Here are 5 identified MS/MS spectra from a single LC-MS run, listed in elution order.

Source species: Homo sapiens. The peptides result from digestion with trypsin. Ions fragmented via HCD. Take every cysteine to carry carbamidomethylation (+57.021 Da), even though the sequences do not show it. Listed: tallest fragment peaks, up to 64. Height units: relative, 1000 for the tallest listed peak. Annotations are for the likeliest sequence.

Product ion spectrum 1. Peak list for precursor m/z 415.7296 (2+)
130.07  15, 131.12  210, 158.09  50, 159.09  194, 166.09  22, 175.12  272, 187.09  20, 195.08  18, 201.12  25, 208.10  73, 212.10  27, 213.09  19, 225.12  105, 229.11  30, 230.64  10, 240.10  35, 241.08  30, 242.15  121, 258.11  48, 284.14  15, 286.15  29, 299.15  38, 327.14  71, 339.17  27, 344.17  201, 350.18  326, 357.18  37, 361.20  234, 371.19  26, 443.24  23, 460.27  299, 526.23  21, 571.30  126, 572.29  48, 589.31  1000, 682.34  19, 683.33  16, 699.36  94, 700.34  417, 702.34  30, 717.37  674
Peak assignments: 175.12 (y1 +R) | 361.20 (y2 +W) | 460.27 (y3 +V) | 589.31 (y4 +E) | 717.37 (y5 +Q) | 242.15 (b2 +IQ) | 371.19 (b3 +E) | 158.09 (y1-17) | 344.17 (y2-17) | 443.24 (y3-17) | 571.30 (y4-18) | 572.29 (y4-17) | 286.15 (y4-18(2+)) | 699.36 (y5-18) | 700.34 (y5-17) | 350.18 (y5-18(2+)) | 225.12 (b2-17) | 240.10 (int. QE-18) | 258.11 (int. QE) | 339.17 (int. QEV-18) | 357.18 (int. QEV) | 159.09 (immonium W)
Shortlist:
1. IQEVWR: 99%
Molecular formula: C38H59N11O10
Theoretical neutral mass: 829.4446 Da
Precursor error: +0.0 ppm
From protein: 3-phosphoinositide-dependent protein kinase 1 (PDPK1, O15530)
Species: Homo sapiens
Residues whose order the peaks leave open: none

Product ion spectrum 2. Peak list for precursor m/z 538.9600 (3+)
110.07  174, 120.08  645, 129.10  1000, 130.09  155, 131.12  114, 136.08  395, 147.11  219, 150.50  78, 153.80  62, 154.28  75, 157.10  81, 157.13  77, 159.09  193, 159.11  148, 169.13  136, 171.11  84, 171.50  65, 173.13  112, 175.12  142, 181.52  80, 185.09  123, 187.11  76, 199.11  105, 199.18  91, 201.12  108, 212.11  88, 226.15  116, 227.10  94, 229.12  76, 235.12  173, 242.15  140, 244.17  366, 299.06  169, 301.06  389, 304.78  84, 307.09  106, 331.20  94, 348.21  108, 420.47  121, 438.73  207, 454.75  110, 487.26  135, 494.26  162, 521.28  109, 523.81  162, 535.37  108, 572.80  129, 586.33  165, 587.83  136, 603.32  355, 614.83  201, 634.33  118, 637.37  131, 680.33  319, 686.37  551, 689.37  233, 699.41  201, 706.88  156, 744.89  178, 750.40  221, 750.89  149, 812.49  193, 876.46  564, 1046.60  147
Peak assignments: 147.11 (y1 +K) | 244.17 (y2 +P) | 331.20 (y3 +S) | 494.26 (y4 +Y) | 680.33 (y5 +W) | 876.46 (y7 +PV) | 438.73 (y7(2+)) | 587.83 (y10(2+) +GLK) | 637.37 (y11(2+) +V) | 212.11 (b2 +NP) | 129.10 (y1-18) | 130.09 (y1-17) | 226.15 (y2-18) | 157.10 (y3-18(2+)) | 136.08 (immonium Y) | 159.09 (immonium W)
Shortlist:
1. NPEVGLKPVWYSPK picked at isotope +1: 90%
Molecular formula: C77H116N18O20
Theoretical neutral mass: 1612.8613 Da
From protein: Bifunctional glutamate/proline--tRNA ligase (EPRS1, P07814)
Species: Homo sapiens
Residues whose order the peaks leave open: N1-P2, G5-K7, P8-V9

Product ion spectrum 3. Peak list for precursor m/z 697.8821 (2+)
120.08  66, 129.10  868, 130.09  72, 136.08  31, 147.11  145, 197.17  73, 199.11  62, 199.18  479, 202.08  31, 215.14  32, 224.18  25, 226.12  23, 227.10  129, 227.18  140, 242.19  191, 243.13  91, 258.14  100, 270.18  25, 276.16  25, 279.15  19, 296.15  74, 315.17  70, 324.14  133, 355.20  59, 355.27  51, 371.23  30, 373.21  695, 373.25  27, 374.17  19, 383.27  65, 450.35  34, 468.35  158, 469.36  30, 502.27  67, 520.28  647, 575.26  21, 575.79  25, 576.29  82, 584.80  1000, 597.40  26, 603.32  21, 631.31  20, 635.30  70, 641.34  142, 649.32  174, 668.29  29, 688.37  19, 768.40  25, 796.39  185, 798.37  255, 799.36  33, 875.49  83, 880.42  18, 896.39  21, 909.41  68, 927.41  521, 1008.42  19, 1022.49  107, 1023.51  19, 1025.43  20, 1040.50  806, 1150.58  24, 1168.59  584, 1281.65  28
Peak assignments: 147.11 (y1 +K) | 276.16 (y2 +E) | 373.21 (y3 +P) | 520.28 (y4 +F) | 635.30 (y5 +D) | 798.37 (y6 +Y) | 927.41 (y7 +E) | 1040.50 (y8 +L) | 1168.59 (y9 +K) | 584.80 (y9(2+)) | 641.34 (y10(2+) +I) | 227.18 (b2 +II) | 355.27 (b3 +K) | 468.35 (b4 +L) | 597.40 (b5 +E) | 875.49 (b7 +YD) | 129.10 (y1-18) | 130.09 (y1-17) | 258.14 (y2-18) | 355.20 (y3-18) | 502.27 (y4-18) | 1022.49 (y8-18) | 1150.58 (y9-18) | 575.79 (y9-18(2+)) | 576.29 (y9-17(2+)) | 450.35 (b4-18) | 199.18 (a2) | 199.11 (int. PE-28) | 215.14 (int. LE-28) | 227.10 (int. PE) | 242.19 (int. IK) | 243.13 (int. LE) | 371.23 (int. KLE) | 374.17 (int. FPE) | 120.08 (immonium F) | 136.08 (immonium Y)
Shortlist:
1. IIKLEYDFPEK: 99%
Molecular formula: C67H103N13O19
Theoretical neutral mass: 1393.7493 Da
Precursor error: +0.2 ppm
Residues whose order the peaks leave open: none

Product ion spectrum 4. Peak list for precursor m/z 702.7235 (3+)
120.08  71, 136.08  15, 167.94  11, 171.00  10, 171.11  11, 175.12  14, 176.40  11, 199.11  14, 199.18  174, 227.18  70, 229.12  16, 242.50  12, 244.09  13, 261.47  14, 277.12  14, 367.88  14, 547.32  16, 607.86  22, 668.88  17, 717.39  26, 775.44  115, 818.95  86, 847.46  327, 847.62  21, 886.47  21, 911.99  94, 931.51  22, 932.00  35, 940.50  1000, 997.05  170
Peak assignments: 175.12 (y1 +R) | 547.32 (y5) | 607.86 (y11(2+)) | 775.44 (y14(2+) +FST) | 818.95 (y15(2+) +S) | 847.46 (y16(2+) +G) | 911.99 (y17(2+) +E) | 940.50 (y18(2+) +G) | 997.05 (y19(2+) +L) | 227.18 (b2 +IL) | 886.47 (y8-17) | 199.18 (a2) | 171.11 (int. LG) | 244.09 (int. GEG) | 120.08 (immonium F)
Shortlist:
1. ILGEGSFSTVVLARELATSR: 90%
Molecular formula: C92H156N26O30
Theoretical neutral mass: 2105.1481 Da
Precursor error: +0.3 ppm
Residues whose order the peaks leave open: F7-T9, V10-E15, L16-S19

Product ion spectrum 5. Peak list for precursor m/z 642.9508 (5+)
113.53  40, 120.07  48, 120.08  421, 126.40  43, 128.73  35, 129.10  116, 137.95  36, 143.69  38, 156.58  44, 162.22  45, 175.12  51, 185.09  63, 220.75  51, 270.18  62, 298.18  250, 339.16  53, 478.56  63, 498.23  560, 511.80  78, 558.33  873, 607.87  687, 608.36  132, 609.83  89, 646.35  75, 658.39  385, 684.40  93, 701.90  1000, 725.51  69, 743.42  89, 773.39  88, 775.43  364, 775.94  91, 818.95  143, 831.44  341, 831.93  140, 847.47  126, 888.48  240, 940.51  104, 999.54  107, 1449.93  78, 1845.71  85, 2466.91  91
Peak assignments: 175.12 (y1 +R) | 558.33 (y10(2+)) | 607.87 (y11(2+) +V) | 658.39 (y12(2+) +T) | 701.90 (y13(2+) +S) | 775.43 (y14(2+) +F) | 818.95 (y15(2+) +S) | 847.47 (y16(2+) +G) | 940.51 (y18(2+) +GE) | 498.23 (b4) | 773.39 (b6 +FK) | 609.83 (b10(2+)) | 831.44 (b15(2+)) | 999.54 (y9-17) | 120.08 (immonium F)
Shortlist:
1. RPEDFKFGKILGEGSFSTVVLARELATSR: 90%
Molecular formula: C144H232N40O43
Theoretical neutral mass: 3209.7197 Da
Precursor error: -0.6 ppm
Residues whose order the peaks leave open: R1-D4, F5-K6, F7-I10, G12-E13, V20-S28